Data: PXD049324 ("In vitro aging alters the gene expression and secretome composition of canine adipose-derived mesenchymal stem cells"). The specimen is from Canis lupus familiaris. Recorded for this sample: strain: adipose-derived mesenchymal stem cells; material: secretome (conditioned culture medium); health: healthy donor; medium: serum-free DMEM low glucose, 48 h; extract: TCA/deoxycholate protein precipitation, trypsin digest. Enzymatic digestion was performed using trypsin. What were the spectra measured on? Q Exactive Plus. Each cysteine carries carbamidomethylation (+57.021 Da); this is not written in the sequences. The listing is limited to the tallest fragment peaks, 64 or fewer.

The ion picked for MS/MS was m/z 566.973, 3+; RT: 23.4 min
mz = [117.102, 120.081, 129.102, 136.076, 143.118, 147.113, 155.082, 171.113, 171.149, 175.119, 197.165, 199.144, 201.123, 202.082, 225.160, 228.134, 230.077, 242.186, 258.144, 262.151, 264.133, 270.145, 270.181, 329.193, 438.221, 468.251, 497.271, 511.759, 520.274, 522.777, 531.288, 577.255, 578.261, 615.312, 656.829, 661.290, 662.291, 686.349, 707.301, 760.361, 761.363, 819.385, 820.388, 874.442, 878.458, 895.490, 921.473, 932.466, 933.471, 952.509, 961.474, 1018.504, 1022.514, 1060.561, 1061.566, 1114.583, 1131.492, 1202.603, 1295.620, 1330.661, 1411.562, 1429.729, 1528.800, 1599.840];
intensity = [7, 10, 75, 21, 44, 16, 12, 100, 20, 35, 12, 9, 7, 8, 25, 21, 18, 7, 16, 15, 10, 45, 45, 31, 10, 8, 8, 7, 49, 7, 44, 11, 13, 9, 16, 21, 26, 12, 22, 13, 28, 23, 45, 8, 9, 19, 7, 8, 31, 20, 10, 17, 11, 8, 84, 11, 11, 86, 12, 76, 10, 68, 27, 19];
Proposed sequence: VAVVQYSGPGQQRPGR
Probability correct: 99%
Modified residues: none
Molecular formula: C73H119N25O22
Explained intensity: 49%
Bond coverage: 10 of 15
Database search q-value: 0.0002
Source protein: Collagen alpha-1(VI) chain (COL6A1, A0A8C0Z1U8)
Residues: 871-886
Species: Canis lupus
Residues whose order the peaks leave open: P9-R13, P14-G15
Fragment assignments: Y immonium (136.076) | a2 (143.118) | int GP (155.082) | b2 (171.113) | int VV-CO (171.149) | y1 (175.119) | int VV (199.144) | int VQ (228.134) | a3 (242.186) | b3 (270.181) | y3 (329.193) | y10-NH3++ (511.759) | y10++ (520.274) | y12-H2O++ (656.829) | y8-NH3 (878.458) | y8 (895.490) | y9 (952.509) | y10-NH3 (1022.514) | y11 (1202.603) | y12 (1330.661) | y13 (1429.729) | y14 (1528.800) | y15 (1599.840)